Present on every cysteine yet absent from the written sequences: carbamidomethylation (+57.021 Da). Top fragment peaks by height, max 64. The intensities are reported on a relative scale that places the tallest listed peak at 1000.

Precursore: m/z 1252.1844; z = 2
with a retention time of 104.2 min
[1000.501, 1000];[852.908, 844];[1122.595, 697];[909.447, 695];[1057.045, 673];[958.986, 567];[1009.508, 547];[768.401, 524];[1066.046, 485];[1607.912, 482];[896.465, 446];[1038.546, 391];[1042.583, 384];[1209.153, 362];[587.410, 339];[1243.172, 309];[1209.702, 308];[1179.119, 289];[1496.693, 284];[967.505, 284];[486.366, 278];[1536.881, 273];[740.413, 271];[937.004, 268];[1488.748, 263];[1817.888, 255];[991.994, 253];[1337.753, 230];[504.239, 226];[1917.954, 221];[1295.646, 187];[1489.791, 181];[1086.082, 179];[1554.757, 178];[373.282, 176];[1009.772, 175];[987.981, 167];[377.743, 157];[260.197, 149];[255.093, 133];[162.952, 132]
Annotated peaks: y2 +LK at 260.197 | y3 +L at 373.282 | y4 +L at 486.366 | y5 +T at 587.410 | y11 at 1209.702 | y12 +Q at 1337.753 | y14 +AQ at 1536.881 | y15 +A at 1607.912 | y17++ +HQ at 937.004 | b7 at 768.401 | b8 +Q at 896.465 | b9 +A at 967.505 | b10 +A at 1038.546 | b14 at 1488.748 | b16++ +TD at 852.908 | b17 +I at 1817.888 | b17++ at 909.447 | b18++ +V at 958.986 | b19++ +T at 1009.508 | b20++ +L at 1066.046 | b21++ +L at 1122.595 | b22++ +L at 1179.119 | b19-H2O++ at 1000.501 | b20-H2O++ at 1057.045 | a7 at 740.413 | prec-H2O++ at 1243.172
Best match: LGYSPLHQAAQQGHTDIVTLLLK (confidence 99%)
Mods: none
Molecular formula: C113H183N31O33
Calculated mass: 2502.3595 Da
Error: -2.1 ppm
Share of listed intensity explained: 77%
Bond coverage: 15 of 22
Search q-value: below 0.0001
Organism: Homo sapiens
Observed mass: 2502.354 Da
Residues whose order the peaks leave open: L1-L6, G13-H14, T15-D16

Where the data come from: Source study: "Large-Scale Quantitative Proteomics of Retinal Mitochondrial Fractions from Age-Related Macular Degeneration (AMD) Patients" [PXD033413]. Sample source (organism): Homo sapiens. Digestion: trypsin. These spectra were measured on Orbitrap Fusion Lumos.